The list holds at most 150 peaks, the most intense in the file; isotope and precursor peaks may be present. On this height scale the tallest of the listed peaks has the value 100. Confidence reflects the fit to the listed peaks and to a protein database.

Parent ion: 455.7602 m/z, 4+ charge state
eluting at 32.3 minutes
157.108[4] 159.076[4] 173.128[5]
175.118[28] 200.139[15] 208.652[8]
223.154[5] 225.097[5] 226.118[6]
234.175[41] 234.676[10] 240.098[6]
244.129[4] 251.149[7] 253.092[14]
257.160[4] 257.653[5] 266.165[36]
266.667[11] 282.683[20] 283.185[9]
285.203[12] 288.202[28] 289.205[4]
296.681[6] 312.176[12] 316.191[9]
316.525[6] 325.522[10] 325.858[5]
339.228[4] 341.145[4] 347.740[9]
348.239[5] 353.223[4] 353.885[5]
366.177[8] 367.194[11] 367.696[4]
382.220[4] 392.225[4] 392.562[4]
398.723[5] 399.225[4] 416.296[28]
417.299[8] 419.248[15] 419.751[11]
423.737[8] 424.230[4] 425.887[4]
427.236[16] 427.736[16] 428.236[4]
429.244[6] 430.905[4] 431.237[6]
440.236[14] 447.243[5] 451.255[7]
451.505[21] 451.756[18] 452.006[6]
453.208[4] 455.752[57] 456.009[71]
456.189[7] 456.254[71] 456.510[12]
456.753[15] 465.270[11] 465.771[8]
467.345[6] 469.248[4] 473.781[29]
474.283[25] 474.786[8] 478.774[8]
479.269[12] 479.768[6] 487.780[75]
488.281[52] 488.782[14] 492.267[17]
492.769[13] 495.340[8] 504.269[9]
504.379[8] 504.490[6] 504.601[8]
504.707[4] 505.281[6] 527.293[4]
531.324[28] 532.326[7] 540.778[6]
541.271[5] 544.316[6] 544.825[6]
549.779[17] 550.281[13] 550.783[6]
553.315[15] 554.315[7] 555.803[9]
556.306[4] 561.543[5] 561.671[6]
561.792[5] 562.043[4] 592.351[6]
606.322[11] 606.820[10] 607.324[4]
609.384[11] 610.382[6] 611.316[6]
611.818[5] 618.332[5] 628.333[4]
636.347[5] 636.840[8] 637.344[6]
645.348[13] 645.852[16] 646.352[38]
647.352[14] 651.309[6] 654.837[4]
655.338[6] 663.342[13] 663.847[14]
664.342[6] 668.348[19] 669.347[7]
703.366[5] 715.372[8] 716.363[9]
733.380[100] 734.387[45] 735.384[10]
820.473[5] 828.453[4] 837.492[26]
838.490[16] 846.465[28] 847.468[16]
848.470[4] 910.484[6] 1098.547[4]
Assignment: RKPLNIDHLSDDKLR
Posterior probability: 0.99
Modified residues: none
Molecular formula: C78H134N26O24
Matched intensity: 61%
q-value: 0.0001
Taxon: Mus musculus
Order not fixed by the main ion series: R1-K2, P3-L4
Peak labels: y6 (733.380), b8^2 (487.780), b8^2 iso1 (488.281), y6 iso1 (734.387), y5 (646.352), y4^2 (266.165), y7 (846.465), y3 (416.296), y4 (531.324), y2 (288.202), y1 (175.118), b7 (837.492), precursor-NH3^4 (451.505), precursor-NH3^4 iso1 (451.756), y9^2 (549.779), y8^2 (492.267), y7 iso1 (847.468), b7 iso1 (838.490), b11^2 iso1 (645.852), b7^2 (419.248), y3-NH3^2 (200.139), int(DH) (253.092), y11^2 iso1 (663.847), b8^2 iso2 (488.782), y5 iso1 (647.352), b11^2 (645.348), y9^2 iso1 (550.281), y11^2 (663.342), y8^2 iso1 (492.769), b8-NH3^2 (479.269), b2 (285.203), b5 (609.384), y4^2 iso1 (266.667), y10^2 (606.322), y6^2 (367.194), b7^2 iso1 (419.751), y6 iso2 (735.384), y10^2 iso1 (606.820), b8^3 (325.522), y6-NH3 (716.363), y6-H2O (715.372), b11-NH3^2 (636.840), int(IDH) (366.177), y3^2 (208.652), b4 (495.340), b8-H2O^2 (478.774), y3 iso1 (417.299), y7^2 (423.737), y4 iso1 (532.326), precursor-H2O^4 (451.255), int(HL) (251.149), b9^2 (544.316), b5-NH3^2 (296.681), y9-H2O^2 (540.778), y9^2 iso2 (550.783), b5-NH3 (592.351), b5 iso1 (610.382), a4 (467.345), b8-NH3^2 iso1 (479.768), precursor-NH3^4 iso2 (452.006), y11-NH3^2 iso1 (655.338), b11-NH3^2 iso1 (637.344), b8^3 iso1 (325.858), y4-NH3^2 (257.653), y9-NH3^2 (541.271), b11-H2O^2 (636.347), b7-NH3 (820.473), int(HL-CO) (223.154), int(DH-CO) (225.097), y5-H2O (628.333), y9 (1098.547), y2 iso1 (289.205), y7 iso2 (848.470), y6^2 iso1 (367.696), y1-H2O (157.108), y4-H2O^2 (257.160), y7-H2O (828.453), b10^3 (392.225), y11-NH3^2 (654.837), b10^3 iso1 (392.562), int(DHLS) (453.208), b6-NH3^2 (353.223), int(DK) (244.129), y10^2 iso2 (607.324)

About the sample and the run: Taxon: Mus musculus. Tibialis anterior muscles pooled per group (3-6 mice), proteins extracted and trypsin digested, diGly (K-ε-GG) peptides enriched with the PTMScan Ubiquitin Remnant Motif kit, LC-MS/MS on Orbitrap Fusion Lumos. The sample: material: tibialis anterior muscle (pooled); extract: diGly (K-ε-GG) ubiquitin remnant peptide enrichment. Protease for the digest: trypsin. Fragmentation by HCD; spectra measured on Orbitrap Fusion Lumos.